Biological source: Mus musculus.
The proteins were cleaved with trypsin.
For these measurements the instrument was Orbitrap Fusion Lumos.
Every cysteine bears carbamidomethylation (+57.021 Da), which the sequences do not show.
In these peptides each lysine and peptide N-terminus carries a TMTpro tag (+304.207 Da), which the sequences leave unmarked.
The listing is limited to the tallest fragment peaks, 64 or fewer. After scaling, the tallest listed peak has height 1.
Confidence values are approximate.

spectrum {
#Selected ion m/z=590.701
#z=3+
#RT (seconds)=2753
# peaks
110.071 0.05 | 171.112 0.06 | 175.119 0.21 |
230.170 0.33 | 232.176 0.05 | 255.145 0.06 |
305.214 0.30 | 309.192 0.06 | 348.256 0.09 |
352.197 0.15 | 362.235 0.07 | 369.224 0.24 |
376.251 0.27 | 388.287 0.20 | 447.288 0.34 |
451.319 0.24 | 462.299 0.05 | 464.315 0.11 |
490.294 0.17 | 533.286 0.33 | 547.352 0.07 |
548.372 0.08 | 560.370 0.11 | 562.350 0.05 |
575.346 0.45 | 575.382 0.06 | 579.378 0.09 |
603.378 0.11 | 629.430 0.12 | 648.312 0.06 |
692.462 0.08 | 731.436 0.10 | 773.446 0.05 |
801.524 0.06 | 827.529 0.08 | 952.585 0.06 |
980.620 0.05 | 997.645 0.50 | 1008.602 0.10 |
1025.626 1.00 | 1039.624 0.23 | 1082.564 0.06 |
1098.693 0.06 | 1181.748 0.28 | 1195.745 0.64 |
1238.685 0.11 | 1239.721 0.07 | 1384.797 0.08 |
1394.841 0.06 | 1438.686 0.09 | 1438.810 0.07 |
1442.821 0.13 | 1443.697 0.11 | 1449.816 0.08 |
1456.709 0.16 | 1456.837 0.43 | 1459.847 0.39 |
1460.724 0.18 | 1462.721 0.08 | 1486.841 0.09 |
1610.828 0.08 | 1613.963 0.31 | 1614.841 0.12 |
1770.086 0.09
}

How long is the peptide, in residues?
Peptide length = 11 residues.

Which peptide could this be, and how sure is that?
AAQPTPVKPPR - 99%

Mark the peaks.
y8 = 1195.745 | y6 = 997.645 | b3 = 575.346 | b2 = 447.288 | tag ion = 305.214 | b1 = 376.251 | y3 = 369.224 | y1 = 175.119 | y3-NH3 = 352.197 | PVK internal = 629.430 | precursor = 1770.086 | a1 = 348.256 | PTPVK internal = 827.529 | a3 = 547.352 | y4 = 801.524 | y7 = 1098.693 | y10 = 1394.841 | y2-NH3 = 255.145 | b5 = 773.446 | y6-NH3 = 980.620

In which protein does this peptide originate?
Caveolae-associated protein 3 (Cavin3, Q91VJ2), residues 198 to 208.

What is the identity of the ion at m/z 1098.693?
Peak at m/z 1098.693, assigned y7: the last 7 residues (TPVKPPR), charge 1+.

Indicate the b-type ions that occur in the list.
b1, b2, b3 and b5.

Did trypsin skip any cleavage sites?
Count: 0.